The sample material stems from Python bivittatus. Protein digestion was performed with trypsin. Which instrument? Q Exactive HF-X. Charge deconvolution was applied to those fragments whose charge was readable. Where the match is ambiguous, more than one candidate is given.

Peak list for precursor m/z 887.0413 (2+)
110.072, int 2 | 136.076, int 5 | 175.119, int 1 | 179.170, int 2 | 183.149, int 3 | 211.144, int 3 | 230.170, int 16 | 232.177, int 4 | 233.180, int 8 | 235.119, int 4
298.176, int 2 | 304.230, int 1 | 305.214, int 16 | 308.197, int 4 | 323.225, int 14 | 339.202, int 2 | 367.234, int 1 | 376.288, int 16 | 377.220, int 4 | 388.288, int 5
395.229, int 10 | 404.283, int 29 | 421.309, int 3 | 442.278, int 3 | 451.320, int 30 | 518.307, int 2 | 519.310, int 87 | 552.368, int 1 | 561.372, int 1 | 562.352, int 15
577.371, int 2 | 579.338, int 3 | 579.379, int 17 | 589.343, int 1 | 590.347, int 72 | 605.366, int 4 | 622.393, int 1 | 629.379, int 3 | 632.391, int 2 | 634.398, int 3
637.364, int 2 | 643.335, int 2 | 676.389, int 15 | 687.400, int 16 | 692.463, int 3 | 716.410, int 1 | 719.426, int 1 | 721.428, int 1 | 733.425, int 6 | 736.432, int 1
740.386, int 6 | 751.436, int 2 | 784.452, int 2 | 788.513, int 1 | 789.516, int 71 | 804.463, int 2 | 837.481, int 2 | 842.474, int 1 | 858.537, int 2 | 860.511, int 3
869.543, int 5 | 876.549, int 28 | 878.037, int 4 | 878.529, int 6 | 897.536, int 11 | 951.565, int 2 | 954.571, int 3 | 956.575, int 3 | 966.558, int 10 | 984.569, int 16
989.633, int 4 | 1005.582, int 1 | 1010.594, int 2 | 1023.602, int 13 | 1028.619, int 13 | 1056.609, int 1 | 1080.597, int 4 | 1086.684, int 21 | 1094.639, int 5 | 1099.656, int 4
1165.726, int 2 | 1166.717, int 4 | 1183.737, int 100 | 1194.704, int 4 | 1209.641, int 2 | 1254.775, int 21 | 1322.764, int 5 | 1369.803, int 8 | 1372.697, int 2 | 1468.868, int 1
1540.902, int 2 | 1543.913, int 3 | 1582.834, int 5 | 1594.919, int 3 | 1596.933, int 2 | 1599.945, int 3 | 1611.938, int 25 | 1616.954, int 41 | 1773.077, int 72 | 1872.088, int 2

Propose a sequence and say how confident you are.
[TMTpro]-VDAPPLSPLQK[TMTpro]
Certainty: 99%

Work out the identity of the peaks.
1183.737 y8, 519.310 b2, 1773.077 prec, 590.347 b3, 789.516 y4, 451.320 y1, 404.283 b1, 876.549 y5, 1254.775 y9, 1086.684 y7, 579.379 y2, 376.288 a1, 984.569 b7, 687.400 b4, 305.214 intact tag, 562.352 a3, 897.536 b6, 966.558 b7-H2O, 395.229 internal-PPLS, 1369.803 y10, 878.529 prec-NH3^2+, 1322.764 b10, 869.543 a6, 308.197 internal-PPL, 989.633 y6, 1166.717 y8-NH3, 605.366 internal-PPLSPL, 1194.704 b9, 878.037 prec-H2O^2+, 692.463 y3, 183.149 internal-PL-CO, 956.575 a7, 211.144 internal-PL, 339.202 internal-PLQ, 784.452 b5, 1165.726 y8-H2O, 298.176 internal-PLS, 858.537 y5-H2O, 561.372 y2-H2O

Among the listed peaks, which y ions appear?
y1, y2, y3, y4, y5, y6, y7, y8, y9 and y10.